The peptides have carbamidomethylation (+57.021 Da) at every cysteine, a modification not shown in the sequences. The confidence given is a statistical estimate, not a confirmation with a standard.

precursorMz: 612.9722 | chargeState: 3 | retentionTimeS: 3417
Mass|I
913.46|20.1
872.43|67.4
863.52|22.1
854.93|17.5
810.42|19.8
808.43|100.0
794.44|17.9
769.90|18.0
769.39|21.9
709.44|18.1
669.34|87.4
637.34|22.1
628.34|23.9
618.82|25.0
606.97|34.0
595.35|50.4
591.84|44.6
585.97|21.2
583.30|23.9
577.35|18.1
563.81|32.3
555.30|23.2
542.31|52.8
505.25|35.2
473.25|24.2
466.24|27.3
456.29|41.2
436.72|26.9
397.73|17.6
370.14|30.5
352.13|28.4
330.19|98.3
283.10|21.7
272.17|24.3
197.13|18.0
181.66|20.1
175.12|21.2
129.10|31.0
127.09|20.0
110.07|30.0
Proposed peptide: QGNSITAGVHPM(+15.99)GDLAPR [secure]
Modified residues: oxidation on M12
Theoretical neutral mass: 1835.8948 Da
Error: -0.0 ppm
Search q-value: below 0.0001
Annotated peaks: 175.12 y1+ +R, 272.17 y2+ +P, 456.29 y4+ +LA, 628.34 y6+ +GD, 872.43 y8+ +PM(+15.99), 436.72 y8++, 505.25 y9++ +H, 583.30 y11++ +GV, 618.82 y12++ +A, 669.34 y13++ +T, 769.39 y15++ +SI, 854.93 y17++ +GN, 808.43 y8-CH4SO+, 473.25 y9-CH4SO++, 637.34 y13-CH4SO++, 283.10 b3-NH3+, 370.14 b4-NH3+, 810.42 b9-H2O+, 606.97 p-H2O+++, 110.07 H immonium

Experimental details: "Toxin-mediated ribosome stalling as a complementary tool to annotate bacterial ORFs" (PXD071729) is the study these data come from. The analysed material came from Mycobacterium tuberculosis H37Rv. For digestion, trypsin was used. Acquired on Orbitrap Eclipse.